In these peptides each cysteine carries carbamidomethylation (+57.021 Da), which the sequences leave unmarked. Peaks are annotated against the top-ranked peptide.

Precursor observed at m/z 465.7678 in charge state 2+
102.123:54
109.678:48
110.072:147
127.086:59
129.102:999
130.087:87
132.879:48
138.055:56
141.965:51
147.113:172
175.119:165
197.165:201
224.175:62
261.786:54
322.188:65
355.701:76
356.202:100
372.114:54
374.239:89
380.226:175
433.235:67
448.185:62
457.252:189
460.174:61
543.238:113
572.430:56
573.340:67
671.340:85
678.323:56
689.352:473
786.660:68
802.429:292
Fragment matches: y1 = 147.113; y3 = 374.239; y6 = 689.352; y7 = 802.429; b6 = 671.340; y1-H2O = 129.102; y1-NH3 = 130.087; b2-H2O = 224.175; prec-NH3²⁺ = 457.252
Likeliest peptide: KIAEDNLK
Conf.: very strong
Next best: none
Chemical formula: C40H71N11O14; Error: +3.1 ppm; Matched intensity: 56%; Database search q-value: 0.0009; Neutral mass: 929.521 Da; Stretches of unproven order: A3-D5

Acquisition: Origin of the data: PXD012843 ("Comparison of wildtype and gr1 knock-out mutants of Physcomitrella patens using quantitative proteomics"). Taxonomy: Physcomitrium patens. The sample: material: protonema; treatment: high light; time: 1 h; mixed genotypes: wild type background (plastid roGFP2 sensor line) and gr1 knockout. Protein cleavage by trypsin. Recorded with HCD fragmentation (instrument: Q Exactive).